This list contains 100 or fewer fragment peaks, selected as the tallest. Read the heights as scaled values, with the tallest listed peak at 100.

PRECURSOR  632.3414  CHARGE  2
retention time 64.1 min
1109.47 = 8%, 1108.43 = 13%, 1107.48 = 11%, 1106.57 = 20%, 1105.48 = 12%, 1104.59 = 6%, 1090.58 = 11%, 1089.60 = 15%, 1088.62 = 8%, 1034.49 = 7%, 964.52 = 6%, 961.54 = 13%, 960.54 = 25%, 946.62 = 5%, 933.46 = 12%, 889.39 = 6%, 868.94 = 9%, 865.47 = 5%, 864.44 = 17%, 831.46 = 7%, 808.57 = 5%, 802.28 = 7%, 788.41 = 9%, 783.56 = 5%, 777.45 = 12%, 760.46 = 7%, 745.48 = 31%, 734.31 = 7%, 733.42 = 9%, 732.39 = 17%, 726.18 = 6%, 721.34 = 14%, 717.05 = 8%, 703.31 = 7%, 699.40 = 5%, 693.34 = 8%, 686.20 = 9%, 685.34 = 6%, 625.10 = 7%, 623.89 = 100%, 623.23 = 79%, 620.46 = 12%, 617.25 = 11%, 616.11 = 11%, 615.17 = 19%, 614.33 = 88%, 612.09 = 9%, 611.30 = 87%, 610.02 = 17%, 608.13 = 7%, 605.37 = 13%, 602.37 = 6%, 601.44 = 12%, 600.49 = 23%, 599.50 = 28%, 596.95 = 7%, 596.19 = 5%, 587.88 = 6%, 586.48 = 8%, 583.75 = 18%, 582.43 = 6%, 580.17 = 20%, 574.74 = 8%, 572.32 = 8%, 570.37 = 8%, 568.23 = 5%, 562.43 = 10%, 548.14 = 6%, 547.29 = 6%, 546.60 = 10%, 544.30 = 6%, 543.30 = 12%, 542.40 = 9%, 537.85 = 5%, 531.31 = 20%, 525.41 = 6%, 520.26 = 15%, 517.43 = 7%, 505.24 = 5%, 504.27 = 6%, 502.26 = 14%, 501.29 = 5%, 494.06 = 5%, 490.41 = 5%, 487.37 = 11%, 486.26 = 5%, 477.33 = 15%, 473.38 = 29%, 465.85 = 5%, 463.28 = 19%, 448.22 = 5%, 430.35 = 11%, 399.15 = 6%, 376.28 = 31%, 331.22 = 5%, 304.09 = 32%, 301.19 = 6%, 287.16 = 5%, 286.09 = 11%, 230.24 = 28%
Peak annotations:
- 304.09: y2
- 490.41: y4
- 547.29: y5
- 721.34: y7
- 933.46: y9
- 331.22: b1
- 430.35: b2
- 543.30: b3
- 831.46: b7
- 960.54: b8
- 1089.60: b9
- 286.09: y2-H2O
- 703.31: y7-H2O
- 525.41: b3-H2O
- 699.40: b5-H2O
- 623.23: prec-H2O^2+
- 961.54: b8 M+1
- 1090.58: b9 M+1
Candidate: (+229.16)-TVISSGGEER
Match confidence: almost certain, 99%
PTMs: a TMT 6/10/11-plex tag on the N-terminus | Molecular formula: C49[13C]4H91N14[15N]O20 | Monoisotopic mass: 1262.6669 Da | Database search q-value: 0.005 | Precursor neutral mass: 1262.668 Da

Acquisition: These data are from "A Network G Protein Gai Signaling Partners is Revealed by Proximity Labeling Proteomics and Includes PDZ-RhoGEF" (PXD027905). Sampled organism(s): Homo sapiens. Digest: trypsin. Setup: Orbitrap Fusion, CID. Fragment m/z values are accurate only to about 0.5.